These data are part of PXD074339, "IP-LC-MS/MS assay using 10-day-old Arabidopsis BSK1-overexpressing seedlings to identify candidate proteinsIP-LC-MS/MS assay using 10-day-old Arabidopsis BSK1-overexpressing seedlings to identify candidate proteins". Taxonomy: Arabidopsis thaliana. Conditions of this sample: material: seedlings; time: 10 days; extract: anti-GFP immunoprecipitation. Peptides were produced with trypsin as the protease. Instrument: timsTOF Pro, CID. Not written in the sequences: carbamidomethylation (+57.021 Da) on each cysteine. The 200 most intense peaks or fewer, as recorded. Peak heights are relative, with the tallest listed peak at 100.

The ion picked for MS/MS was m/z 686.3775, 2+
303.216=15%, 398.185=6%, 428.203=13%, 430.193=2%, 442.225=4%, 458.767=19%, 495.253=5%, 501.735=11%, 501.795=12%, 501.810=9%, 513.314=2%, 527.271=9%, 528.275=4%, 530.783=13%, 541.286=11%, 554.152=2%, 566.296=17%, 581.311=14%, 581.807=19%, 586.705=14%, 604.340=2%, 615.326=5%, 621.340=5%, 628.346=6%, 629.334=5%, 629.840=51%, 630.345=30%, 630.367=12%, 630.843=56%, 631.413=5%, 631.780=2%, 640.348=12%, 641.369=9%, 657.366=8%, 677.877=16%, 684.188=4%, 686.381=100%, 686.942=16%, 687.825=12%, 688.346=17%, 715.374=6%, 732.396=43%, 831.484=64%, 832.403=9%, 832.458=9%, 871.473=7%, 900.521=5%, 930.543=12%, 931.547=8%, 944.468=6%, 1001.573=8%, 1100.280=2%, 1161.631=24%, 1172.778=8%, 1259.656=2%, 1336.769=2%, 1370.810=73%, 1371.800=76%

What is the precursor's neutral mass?
Multiplying (m/z − 1.00728) by 2 gives a neutral mass of 1370.740 Da.

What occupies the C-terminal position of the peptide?
Lysine (K)

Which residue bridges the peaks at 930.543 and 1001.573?
The gap comes to 71.030. The residue that fits is alanine (A), residue mass 71.037.

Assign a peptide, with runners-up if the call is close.
IPCAVVSNLDRK
P(correct): 99%

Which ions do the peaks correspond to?
parent²⁺ (686.381); y7 (831.484); y11²⁺ (629.840); y6 (732.396); y11²⁺ 13C (630.345); y10 (1161.631); y10²⁺ 13C (581.807); parent-NH3²⁺ (677.877); y2 (303.216); y10²⁺ (581.311); b6 (640.348); y8 (930.543); b5 (541.286); int PCAVV (527.271); y8 13C (931.547); y9 (1001.573); y5-NH3 (628.346); y6-NH3 (715.374); int PCAVV 13C (528.275); y4-H2O (513.314)

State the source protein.
Haloacid dehalogenase-like hydrolase (HAD) superfamily protein (At3g10970, F4J511), residues 224 to 235; the same sequence is also encoded elsewhere (other genes: 4).

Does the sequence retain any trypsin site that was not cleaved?
After R11; 1 in total.